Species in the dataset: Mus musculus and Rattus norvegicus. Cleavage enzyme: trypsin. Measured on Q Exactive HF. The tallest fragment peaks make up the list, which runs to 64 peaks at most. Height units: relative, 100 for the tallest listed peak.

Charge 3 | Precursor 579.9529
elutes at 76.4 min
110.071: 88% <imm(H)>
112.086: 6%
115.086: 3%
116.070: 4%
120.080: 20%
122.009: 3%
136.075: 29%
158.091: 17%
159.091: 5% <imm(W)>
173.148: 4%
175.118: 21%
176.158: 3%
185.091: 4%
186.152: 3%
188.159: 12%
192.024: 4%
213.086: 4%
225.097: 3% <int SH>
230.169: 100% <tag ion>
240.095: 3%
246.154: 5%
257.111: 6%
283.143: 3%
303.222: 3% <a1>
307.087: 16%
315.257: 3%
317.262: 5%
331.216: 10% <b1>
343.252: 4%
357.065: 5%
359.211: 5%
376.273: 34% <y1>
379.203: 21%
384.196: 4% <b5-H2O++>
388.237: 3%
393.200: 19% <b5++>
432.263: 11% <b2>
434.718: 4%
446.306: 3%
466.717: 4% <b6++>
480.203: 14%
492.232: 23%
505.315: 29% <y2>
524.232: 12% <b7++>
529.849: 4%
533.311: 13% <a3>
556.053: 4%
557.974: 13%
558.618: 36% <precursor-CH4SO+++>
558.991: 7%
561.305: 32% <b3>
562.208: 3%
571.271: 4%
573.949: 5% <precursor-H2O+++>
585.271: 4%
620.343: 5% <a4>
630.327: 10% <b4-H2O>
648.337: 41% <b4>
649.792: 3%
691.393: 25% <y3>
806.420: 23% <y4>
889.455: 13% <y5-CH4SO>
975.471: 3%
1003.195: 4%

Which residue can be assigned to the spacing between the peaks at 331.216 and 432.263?
Between the peaks lies a gap of 101.047, matching threonine (T), for which the residue mass is 101.048.

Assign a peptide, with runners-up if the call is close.
(tmt)-TTESHM(ox)DWEK(tmt)
Assignment confidence: confident, 99%

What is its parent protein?
Nucleolar transcription factor 1 (Ubtf, P25976, Mus musculus), residues 48 to 57 (other genes whose proteins hold it: 1).